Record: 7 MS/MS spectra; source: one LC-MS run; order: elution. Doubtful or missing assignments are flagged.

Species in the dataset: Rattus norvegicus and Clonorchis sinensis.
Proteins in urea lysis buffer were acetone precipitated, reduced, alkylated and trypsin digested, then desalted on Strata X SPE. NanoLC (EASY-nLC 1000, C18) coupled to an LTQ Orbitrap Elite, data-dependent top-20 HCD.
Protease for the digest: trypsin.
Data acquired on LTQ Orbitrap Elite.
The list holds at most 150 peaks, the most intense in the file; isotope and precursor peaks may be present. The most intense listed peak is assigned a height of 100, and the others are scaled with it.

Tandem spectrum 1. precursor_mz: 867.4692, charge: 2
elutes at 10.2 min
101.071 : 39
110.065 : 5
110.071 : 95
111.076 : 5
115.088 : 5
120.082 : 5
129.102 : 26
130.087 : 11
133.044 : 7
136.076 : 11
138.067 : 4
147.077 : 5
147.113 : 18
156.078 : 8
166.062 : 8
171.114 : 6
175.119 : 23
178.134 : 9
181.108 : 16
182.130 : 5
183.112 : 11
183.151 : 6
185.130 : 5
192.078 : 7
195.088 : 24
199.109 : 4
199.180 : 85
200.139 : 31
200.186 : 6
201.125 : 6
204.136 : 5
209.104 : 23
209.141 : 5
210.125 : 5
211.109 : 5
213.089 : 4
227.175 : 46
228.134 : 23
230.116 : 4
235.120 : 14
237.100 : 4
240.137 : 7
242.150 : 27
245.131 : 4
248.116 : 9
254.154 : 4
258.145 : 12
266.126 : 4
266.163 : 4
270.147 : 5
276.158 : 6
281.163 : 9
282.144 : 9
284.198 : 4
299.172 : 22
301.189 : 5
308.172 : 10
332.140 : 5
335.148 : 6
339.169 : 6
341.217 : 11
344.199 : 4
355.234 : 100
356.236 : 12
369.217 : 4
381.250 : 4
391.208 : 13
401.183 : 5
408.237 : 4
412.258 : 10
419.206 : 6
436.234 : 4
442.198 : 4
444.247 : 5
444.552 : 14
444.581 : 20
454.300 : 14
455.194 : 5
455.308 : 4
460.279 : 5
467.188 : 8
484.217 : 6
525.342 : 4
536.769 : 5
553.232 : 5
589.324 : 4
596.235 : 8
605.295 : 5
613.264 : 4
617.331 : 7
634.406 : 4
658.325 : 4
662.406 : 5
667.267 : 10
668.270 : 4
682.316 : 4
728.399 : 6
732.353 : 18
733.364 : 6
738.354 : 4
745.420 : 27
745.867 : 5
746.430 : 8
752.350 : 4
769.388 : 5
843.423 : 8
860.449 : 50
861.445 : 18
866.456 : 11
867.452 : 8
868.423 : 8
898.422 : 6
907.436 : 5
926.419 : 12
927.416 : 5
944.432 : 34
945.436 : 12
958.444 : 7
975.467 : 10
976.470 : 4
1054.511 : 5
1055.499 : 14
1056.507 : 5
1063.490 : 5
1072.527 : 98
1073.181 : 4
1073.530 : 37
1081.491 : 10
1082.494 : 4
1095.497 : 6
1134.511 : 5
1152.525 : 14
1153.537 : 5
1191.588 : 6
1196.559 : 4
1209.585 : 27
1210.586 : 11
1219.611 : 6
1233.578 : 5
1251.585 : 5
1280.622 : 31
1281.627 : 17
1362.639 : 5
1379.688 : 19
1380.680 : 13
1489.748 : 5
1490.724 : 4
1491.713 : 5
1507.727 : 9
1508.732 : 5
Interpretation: LIQVAHPDDREALEK (almost certain, 99%)
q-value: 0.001
Ions assigned:
- 101.071: immonium Q
- 110.071: immonium H
- 111.076: immonium H M+1
- 129.102: y1-H2O
- 130.087: y1-NH3
- 147.113: y1
- 171.114: internal-VA
- 181.108: internal-AH-CO
- 185.130: internal-AL
- 199.180: a2
- 200.139: internal-QV-CO
- 200.186: a2 M+1
- 209.104: internal-AH
- 213.089: internal-PD
- 227.175: b2
- 228.134: internal-QV
- 235.120: internal-HP
- 242.150: internal-IQ
- 258.145: y2-H2O
- 276.158: y2
- 299.172: internal-QVA
- 308.172: internal-VAH
- 341.217: internal-IQV
- 355.234: b3
- 356.236: b3 M+1
- 412.258: internal-IQVA
- 454.300: b4
- 455.308: b4 M+1
- 460.279: y4
- 484.217: internal-PDDR
- 525.342: b5
- 536.769: y9++
- 589.324: y5
- 605.295: y10++
- 634.406: a6
- 662.406: b6
- 728.399: y6-NH3
- 745.420: y6
- 745.867: y13-NH3++
- 746.430: y6 M+1
- 843.423: y7-NH3
- 860.449: y7
- 861.445: y7 M+1
- 958.444: y8-NH3
- 975.467: y8
- 976.470: y8 M+1
- 1054.511: y9-H2O
- 1055.499: y9-NH3
- 1056.507: y9-NH3 M+1
- 1072.527: y9
- 1073.530: y9 M+1
- 1191.588: y10-H2O
- 1209.585: y10
- 1210.586: y10 M+1
- 1280.622: y11
- 1281.627: y11 M+1
- 1379.688: y12
- 1380.680: y12 M+1
- 1489.748: y13-H2O
- 1490.724: y13-NH3

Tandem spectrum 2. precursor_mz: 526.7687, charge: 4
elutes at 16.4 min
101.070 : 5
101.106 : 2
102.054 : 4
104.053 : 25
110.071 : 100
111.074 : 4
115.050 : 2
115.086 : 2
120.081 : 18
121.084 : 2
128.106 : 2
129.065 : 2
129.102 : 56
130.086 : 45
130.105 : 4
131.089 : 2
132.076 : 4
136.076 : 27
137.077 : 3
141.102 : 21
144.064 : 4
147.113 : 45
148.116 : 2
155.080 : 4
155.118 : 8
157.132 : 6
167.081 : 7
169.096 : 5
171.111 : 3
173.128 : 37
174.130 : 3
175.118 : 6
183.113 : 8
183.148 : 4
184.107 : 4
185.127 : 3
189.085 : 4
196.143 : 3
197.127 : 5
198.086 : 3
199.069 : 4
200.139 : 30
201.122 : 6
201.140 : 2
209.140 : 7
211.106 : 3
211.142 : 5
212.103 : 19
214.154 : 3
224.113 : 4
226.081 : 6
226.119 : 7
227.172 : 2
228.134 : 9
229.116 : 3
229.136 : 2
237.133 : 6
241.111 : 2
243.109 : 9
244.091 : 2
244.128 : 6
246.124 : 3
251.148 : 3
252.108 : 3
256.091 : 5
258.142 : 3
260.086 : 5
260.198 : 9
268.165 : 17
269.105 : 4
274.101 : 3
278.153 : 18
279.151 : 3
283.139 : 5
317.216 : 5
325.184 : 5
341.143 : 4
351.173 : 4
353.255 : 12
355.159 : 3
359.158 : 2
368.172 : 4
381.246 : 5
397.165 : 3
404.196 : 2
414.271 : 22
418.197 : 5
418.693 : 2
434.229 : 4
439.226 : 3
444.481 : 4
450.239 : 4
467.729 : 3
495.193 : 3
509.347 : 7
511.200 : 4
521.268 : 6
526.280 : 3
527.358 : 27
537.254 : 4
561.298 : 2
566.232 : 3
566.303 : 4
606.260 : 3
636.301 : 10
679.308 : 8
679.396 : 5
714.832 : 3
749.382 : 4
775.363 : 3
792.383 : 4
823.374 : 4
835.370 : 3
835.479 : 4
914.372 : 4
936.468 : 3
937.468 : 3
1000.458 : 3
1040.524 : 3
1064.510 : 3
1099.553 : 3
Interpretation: APNINQMHVVNHLDGSVMK (highly likely, 90%)
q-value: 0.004
Ions assigned:
- 101.070: immonium Q
- 101.106: immonium K
- 104.053: immonium M
- 110.071: immonium H
- 111.074: immonium H M+1
- 129.102: y1-H2O
- 130.086: y1-NH3
- 130.105: y1-H2O M+1
- 131.089: y1-NH3 M+1
- 141.102: a2
- 147.113: y1
- 148.116: y1 M+1
- 169.096: b2
- 224.113: y4-NH3++
- 226.119: internal-GSV-H2O
- 244.128: internal-GSV
- 260.086: internal-DGS
- 278.153: y2
- 283.139: b3
- 325.184: internal-PNI
- 359.158: internal-DGSV
- 368.172: internal-MHV
- 397.165: internal-QMH
- 439.226: internal-PNIN
- 521.268: y5
- 636.301: y6
- 749.382: y7
- 792.383: b14++
- 1099.553: y10

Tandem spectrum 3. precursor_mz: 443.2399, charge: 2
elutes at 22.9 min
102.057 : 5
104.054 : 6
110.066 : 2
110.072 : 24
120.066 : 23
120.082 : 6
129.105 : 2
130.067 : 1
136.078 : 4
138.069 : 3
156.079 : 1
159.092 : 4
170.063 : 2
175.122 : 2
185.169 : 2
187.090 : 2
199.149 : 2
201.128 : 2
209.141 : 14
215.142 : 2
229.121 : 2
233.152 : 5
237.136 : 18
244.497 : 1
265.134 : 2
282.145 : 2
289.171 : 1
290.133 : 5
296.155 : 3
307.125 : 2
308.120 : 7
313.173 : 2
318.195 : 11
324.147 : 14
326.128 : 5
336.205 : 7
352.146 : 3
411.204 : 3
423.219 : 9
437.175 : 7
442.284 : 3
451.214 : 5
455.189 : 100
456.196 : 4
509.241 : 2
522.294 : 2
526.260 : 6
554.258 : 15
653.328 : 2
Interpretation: MWHVVIT (more likely than not, 80%)
Ions assigned:
- 102.057: y1-H2O
- 104.054: immonium M
- 110.072: immonium H
- 120.066: y1
- 159.092: immonium W
- 209.141: internal-HV-CO
- 215.142: y2-H2O
- 233.152: y2
- 237.136: internal-HV
- 290.133: a2
- 296.155: internal-WH-CO
- 324.147: internal-WH
- 336.205: internal-HVV
- 423.219: internal-WHV
- 437.175: b3-H2O
- 455.189: b3
- 456.196: b3 M+1
- 526.260: a4
- 554.258: b4
- 653.328: b5

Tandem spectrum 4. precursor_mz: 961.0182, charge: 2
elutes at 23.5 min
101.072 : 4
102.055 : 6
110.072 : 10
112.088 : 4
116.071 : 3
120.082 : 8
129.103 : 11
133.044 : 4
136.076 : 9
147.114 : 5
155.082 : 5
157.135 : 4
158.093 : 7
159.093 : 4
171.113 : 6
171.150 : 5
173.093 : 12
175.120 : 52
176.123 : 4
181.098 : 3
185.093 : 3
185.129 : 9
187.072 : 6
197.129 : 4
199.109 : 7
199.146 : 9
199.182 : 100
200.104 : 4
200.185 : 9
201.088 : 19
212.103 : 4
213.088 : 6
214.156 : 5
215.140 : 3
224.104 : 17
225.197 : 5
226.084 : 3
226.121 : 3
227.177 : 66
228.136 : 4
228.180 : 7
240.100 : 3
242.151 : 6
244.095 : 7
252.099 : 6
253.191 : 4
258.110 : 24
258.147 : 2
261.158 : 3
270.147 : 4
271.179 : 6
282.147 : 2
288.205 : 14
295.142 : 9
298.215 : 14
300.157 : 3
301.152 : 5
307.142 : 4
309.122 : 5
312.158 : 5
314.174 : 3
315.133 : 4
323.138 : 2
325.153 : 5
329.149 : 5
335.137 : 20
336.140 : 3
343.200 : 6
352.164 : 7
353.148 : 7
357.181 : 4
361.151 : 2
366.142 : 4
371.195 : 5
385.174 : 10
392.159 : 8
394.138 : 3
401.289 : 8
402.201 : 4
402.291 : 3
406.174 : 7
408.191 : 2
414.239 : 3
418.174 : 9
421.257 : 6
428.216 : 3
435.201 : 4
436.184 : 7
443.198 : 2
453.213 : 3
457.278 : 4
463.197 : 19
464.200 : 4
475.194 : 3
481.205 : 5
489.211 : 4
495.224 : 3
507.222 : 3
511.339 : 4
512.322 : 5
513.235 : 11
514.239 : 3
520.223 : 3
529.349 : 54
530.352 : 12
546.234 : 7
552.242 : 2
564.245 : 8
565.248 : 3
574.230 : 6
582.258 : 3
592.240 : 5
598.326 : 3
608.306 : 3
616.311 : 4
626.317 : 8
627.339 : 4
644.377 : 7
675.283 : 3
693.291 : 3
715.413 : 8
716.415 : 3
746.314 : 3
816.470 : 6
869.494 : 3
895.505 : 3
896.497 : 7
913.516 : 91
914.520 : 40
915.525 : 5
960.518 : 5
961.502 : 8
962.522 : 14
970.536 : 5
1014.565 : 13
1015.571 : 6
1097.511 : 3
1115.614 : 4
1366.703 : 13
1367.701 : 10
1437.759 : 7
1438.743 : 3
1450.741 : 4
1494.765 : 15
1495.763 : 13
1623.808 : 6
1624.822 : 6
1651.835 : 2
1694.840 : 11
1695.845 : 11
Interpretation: LIAEGAN[-17.0265]GPTTPTADQILR (more likely than not, 65%)
Ions assigned:
- 101.072: immonium Q
- 102.055: immonium E
- 112.088: immonium R-NH3
- 155.082: internal-GP
- 157.135: internal-IA-CO
- 158.093: y1-NH3
- 171.113: internal-PT-CO
- 173.093: internal-TA
- 175.120: y1
- 176.123: y1 M+1
- 181.098: internal-PT-H2O
- 185.129: internal-IA
- 187.072: internal-EG
- 199.109: internal-PT
- 199.182: a2
- 200.185: a2 M+1
- 201.088: internal-AE
- 214.156: internal-QI-CO
- 226.084: internal-GAN[-17.0265]
- 227.177: b2
- 228.180: b2 M+1
- 240.100: internal-AEG-H2O
- 242.151: internal-QI
- 244.095: internal-DQ
- 252.099: internal-N[-17.0265]GP
- 258.110: internal-AEG
- 270.147: internal-PTA
- 271.179: y2-NH3
- 282.147: internal-PTT-H2O
- 288.205: y2
- 298.215: b3
- 300.157: internal-PTT
- 314.174: internal-IAE
- 315.133: internal-ADQ
- 323.138: internal-AN[-17.0265]GP
- 329.149: internal-AEGA
- 353.148: internal-N[-17.0265]GPT
- 357.181: internal-DQI
- 371.195: internal-IAEG
- 385.174: internal-PTAD
- 401.289: y3
- 402.291: y3 M+1
- 428.216: internal-ADQI
- 511.339: y4-H2O
- 512.322: y4-NH3
- 513.235: internal-PTADQ
- 514.239: internal-PTADQ M+1
- 529.349: y4
- 530.352: y4 M+1
- 598.326: y11-NH3++
- 626.317: internal-PTADQI
- 644.377: y5
- 715.413: y6
- 716.415: y6 M+1
- 816.470: y7
- 895.505: y8-H2O
- 896.497: y8-NH3
- 913.516: y8
- 914.520: y8 M+1
- 915.525: y8 M+2
- 1014.565: y9
- 1015.571: y9 M+1
- 1115.614: y10
- 1366.703: y13
- 1367.701: y13 M+1
- 1494.765: y15
- 1495.763: y15 M+1
- 1623.808: y16
- 1624.822: y16 M+1
- 1694.840: y17
- 1695.845: y17 M+1

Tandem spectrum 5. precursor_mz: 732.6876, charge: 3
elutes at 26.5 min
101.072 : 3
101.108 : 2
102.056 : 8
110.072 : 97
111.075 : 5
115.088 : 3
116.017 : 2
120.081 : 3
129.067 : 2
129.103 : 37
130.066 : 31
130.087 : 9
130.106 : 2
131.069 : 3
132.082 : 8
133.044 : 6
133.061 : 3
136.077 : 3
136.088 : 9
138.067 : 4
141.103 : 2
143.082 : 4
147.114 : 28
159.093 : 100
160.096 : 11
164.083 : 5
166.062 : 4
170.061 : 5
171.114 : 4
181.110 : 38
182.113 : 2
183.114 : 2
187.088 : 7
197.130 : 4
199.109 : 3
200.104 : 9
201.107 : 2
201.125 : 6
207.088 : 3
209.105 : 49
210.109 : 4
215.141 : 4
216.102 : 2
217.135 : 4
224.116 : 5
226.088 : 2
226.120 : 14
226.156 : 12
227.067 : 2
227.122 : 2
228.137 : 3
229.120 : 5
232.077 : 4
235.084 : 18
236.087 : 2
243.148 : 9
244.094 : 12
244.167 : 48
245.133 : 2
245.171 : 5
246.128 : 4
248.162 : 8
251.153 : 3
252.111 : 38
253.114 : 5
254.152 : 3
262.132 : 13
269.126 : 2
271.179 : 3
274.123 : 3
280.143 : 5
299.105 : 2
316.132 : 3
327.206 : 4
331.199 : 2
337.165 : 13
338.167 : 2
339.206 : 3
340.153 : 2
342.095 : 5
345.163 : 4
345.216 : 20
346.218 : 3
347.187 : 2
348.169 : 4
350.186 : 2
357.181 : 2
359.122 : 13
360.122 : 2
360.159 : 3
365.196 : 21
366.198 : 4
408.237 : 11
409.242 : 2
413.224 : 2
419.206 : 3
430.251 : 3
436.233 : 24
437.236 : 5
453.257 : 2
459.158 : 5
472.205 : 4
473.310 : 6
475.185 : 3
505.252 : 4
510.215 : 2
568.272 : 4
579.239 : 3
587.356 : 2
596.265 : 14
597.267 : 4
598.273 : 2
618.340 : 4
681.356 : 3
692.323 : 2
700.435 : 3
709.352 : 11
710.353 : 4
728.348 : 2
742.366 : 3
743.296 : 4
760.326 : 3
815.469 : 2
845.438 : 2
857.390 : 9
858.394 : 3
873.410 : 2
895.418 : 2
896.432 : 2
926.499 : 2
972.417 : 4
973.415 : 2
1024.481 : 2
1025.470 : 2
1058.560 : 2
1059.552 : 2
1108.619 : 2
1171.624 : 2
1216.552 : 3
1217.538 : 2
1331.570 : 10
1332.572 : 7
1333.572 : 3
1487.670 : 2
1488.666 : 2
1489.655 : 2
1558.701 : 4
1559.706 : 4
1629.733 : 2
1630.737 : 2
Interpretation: HAAGVPFDDERIPMDDWPK (highly likely, 85%)
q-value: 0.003
Ions assigned:
- 101.072: internal-AG-CO
- 101.108: immonium K
- 102.056: immonium E
- 110.072: immonium H
- 111.075: immonium H M+1
- 115.088: internal-AA-CO
- 120.081: immonium F
- 129.067: internal-AG
- 129.103: y1-H2O
- 130.087: y1-NH3
- 130.106: y1-H2O M+1
- 143.082: internal-AA
- 147.114: y1
- 159.093: immonium W
- 160.096: immonium W M+1
- 181.110: a2
- 182.113: a2 M+1
- 197.130: internal-VP
- 200.104: internal-AAG
- 201.107: internal-AAG M+1
- 209.105: b2
- 210.109: b2 M+1
- 226.156: y2-H2O
- 228.137: internal-AGV
- 244.167: y2
- 245.171: y2 M+1
- 254.152: internal-GVP
- 262.132: b3-H2O
- 280.143: b3
- 337.165: b4
- 338.167: b4 M+1
- 360.159: internal-PFD
- 408.237: a5
- 409.242: a5 M+1
- 413.224: y3-NH3
- 430.251: y3
- 436.233: b5
- 437.236: b5 M+1
- 459.158: internal-PMDD
- 475.185: internal-PFDD
- 692.323: y11-H2O++
- 1025.470: b18++

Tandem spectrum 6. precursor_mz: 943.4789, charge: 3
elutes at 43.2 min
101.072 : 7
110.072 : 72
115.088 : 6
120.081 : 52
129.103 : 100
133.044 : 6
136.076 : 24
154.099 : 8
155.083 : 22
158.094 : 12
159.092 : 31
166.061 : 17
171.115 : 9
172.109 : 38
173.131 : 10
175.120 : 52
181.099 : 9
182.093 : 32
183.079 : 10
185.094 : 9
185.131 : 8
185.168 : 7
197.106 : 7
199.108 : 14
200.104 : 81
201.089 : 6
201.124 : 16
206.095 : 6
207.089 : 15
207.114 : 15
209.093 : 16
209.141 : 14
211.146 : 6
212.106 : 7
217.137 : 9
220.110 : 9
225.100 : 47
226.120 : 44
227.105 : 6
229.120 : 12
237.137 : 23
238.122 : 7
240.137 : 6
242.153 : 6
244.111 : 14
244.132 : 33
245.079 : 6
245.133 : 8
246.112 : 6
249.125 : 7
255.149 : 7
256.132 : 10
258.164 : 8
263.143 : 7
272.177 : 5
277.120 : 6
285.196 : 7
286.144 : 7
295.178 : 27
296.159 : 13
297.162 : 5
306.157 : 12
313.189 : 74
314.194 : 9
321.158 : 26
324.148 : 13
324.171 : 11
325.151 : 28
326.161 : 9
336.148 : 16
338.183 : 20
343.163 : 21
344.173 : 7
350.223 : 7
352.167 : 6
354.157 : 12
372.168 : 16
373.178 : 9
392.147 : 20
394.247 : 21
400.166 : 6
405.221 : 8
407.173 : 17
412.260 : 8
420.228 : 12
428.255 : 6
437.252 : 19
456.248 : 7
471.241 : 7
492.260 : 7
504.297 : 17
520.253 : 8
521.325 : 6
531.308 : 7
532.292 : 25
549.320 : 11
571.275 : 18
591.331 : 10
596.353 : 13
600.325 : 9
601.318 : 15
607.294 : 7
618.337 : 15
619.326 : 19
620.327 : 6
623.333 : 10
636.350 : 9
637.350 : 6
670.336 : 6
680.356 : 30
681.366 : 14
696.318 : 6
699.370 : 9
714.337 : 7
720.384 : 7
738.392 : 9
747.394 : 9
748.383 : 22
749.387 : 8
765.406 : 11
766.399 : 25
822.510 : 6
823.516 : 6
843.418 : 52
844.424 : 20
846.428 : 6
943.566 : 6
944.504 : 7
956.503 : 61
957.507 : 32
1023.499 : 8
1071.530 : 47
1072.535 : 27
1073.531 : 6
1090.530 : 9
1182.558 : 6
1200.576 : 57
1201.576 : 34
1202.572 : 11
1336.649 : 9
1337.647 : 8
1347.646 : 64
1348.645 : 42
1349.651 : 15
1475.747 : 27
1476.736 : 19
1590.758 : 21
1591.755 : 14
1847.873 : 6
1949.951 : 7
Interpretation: QAIVHSFPTGSIDKFEDIYGWVYR (almost certain, 99%)
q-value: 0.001
Ions assigned:
- 101.072: a1
- 110.072: immonium H
- 120.081: immonium F
- 136.076: immonium Y
- 158.094: y1-NH3
- 159.092: immonium W
- 171.115: internal-PT-CO
- 172.109: a2
- 173.131: internal-SI-CO
- 175.120: y1
- 181.099: internal-PT-H2O
- 182.093: b2-H2O
- 183.079: b2-NH3
- 185.131: internal-AI
- 197.106: internal-HS-CO
- 199.108: internal-PT
- 200.104: b2
- 201.124: internal-SI
- 207.089: internal-HS-H2O
- 209.141: internal-VH-CO
- 225.100: internal-HS
- 229.120: internal-ID
- 237.137: internal-VH
- 238.122: internal-PTG-H2O
- 244.111: internal-GW
- 244.132: internal-DK
- 245.079: internal-ED
- 245.133: internal-DK M+1
- 246.112: internal-TGS
- 249.125: internal-FE-CO
- 256.132: internal-PTG
- 263.143: internal-VY
- 277.120: internal-FE
- 285.196: a3
- 295.178: b3-H2O
- 296.159: b3-NH3
- 297.162: b3-NH3 M+1
- 306.157: internal-VHS-H2O
- 313.189: b3
- 314.194: b3 M+1
- 321.158: y2-NH3
- 324.171: internal-VHS
- 338.183: y2
- 343.163: internal-PTGS
- 350.223: internal-IVH
- 354.157: internal-HSF-H2O
- 372.168: internal-HSF
- 392.147: internal-FED
- 394.247: b4-H2O
- 407.173: internal-YGW
- 412.260: b4
- 420.228: y3-NH3
- 437.252: y3
- 456.248: internal-PTGSI
- 471.241: internal-VHSF
- 521.325: a5
- 531.308: b5-H2O
- 532.292: b5-NH3
- 549.320: b5
- 571.275: internal-PTGSID
- 618.337: b6-H2O
- 619.326: b6-NH3
- 620.327: b6-NH3 M+1
- 623.333: y4
- 636.350: b6
- 637.350: b6 M+1
- 680.356: y5
- 765.406: b7-H2O
- 766.399: b7-NH3
- 843.418: y6
- 844.424: y6 M+1
- 956.503: y7
- 957.507: y7 M+1
- 1023.499: y17++
- 1071.530: y8
- 1072.535: y8 M+1
- 1073.531: y8 M+2
- 1182.558: y9-H2O
- 1200.576: y9
- 1201.576: y9 M+1
- 1202.572: y9 M+2
- 1336.649: b13-NH3
- 1337.647: b13-NH3 M+1
- 1347.646: y10
- 1348.645: y10 M+1
- 1349.651: y10 M+2
- 1475.747: y11
- 1590.758: y12
- 1591.755: y12 M+1

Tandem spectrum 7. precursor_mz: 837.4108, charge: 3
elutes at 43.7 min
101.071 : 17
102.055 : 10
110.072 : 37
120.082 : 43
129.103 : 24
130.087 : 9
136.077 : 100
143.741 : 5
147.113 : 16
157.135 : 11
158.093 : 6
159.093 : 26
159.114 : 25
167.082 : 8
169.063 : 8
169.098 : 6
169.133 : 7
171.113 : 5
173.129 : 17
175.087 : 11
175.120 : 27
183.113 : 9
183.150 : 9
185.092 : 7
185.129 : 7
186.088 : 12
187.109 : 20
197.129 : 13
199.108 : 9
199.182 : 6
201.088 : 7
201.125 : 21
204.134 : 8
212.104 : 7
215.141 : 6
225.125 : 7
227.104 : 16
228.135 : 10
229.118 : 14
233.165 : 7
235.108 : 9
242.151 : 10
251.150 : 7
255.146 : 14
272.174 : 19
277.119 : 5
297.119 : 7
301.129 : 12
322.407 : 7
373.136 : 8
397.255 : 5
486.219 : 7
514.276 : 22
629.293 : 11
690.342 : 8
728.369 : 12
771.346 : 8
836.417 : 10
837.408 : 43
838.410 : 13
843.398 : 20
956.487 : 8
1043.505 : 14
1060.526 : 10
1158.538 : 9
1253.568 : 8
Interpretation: SVLQEDLYYQLDSLDVDNQPR (almost certain, 99%)
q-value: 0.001
Ions assigned:
- 101.071: immonium Q
- 102.055: immonium E
- 136.077: immonium Y
- 158.093: y1-NH3
- 159.114: a2
- 169.098: b2-H2O
- 175.120: y1
- 187.109: b2
- 255.146: y2-NH3
- 272.174: y2
- 373.136: internal-QED
- 486.219: internal-LQED
- 514.276: y4
- 629.293: y5
- 728.369: y6
- 837.408: parent+++
- 843.398: y7
- 956.487: y8
- 1043.505: y9
- 1158.538: y10